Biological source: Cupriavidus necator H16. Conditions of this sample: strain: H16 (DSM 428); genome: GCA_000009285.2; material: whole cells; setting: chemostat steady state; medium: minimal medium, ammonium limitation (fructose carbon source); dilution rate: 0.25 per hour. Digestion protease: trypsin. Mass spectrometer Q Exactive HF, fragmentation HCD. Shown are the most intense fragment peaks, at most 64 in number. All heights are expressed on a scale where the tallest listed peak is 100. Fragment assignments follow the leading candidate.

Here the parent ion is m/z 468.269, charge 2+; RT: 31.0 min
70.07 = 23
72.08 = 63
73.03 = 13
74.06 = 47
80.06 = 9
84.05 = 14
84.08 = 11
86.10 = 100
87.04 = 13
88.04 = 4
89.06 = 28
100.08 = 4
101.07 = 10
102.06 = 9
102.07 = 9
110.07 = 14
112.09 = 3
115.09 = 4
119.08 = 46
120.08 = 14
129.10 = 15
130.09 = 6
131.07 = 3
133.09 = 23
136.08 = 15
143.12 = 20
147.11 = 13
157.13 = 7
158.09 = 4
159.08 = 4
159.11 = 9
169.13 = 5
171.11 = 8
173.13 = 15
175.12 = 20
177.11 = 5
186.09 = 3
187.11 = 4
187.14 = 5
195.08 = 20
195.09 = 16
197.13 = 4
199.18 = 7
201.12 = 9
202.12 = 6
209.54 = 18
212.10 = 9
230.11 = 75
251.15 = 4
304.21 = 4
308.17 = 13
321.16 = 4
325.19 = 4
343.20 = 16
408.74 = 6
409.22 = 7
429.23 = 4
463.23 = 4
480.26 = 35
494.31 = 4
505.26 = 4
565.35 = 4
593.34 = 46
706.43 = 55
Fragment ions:
- 175.12: y1 +R
- 409.22: y3 +AY
- 480.26: y4 +A
- 593.34: y5 +I
- 706.43: y6 +L
- 230.11: b2 +TQ
- 343.20: b3 +L
- 158.09: y1-NH3
- 321.16: y2-NH3
- 463.23: y4-NH3
- 212.10: b2-H2O
- 325.19: b3-H2O
- 74.06: a1
- 202.12: a2
- 84.05: imm Q-NH3
- 86.10: imm L/I
- 101.07: imm Q
- 112.09: imm R-NH3
- 136.08: imm Y
Ranked matches:
1. TQLIAAYR	99%
Formula: C42H70N12O12 | Calculated mass: 934.5236 Da | Share of listed intensity explained: 47% | Bonds covered: 5 of 7 | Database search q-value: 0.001 | Source protein: 2-oxoglutarate dehydrogenase E1 component (odhA, Q59106) | Observed mass: 934.523 Da | Termini: one end was not made by the enzyme | Order not fixed by the main ion series: T1-Q2, A6-Y7